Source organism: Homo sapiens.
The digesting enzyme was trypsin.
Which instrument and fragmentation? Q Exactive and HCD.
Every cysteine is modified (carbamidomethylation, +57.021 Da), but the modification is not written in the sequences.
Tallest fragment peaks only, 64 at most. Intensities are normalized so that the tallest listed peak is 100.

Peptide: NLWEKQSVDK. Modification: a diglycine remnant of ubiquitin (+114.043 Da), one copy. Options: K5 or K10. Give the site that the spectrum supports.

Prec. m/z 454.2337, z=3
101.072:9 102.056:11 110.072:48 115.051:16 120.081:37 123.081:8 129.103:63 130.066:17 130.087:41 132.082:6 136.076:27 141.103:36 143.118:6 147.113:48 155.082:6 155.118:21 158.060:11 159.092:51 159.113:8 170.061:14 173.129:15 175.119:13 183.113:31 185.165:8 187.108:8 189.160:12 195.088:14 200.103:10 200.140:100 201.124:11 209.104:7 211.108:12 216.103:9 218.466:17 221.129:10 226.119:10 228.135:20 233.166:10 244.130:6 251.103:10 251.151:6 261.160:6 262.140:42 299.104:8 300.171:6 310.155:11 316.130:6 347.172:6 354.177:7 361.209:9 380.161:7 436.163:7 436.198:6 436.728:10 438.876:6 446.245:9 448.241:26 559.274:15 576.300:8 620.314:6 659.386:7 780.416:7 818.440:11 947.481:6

K5, not K10, is consistent with y1 at 147.113, y2 at 262.140 and y4 at 448.241. Position of the modification: K5. Written out: NLWEK[GG]QSVDK.

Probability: 99%
Fragment matches: 101.072 = immonium Q, 102.056 = immonium E, 129.103 = y1-H2O, 130.087 = y1-NH3, 147.113 = y1, 159.092 = immonium W, 200.140 = a2, 211.108 = b2-NH3, 228.135 = b2, 244.130 = y2-H2O, 262.140 = y2, 361.209 = y3, 448.241 = y4, 559.274 = y5-NH3, 576.300 = y5, 818.440 = y6, 947.481 = y7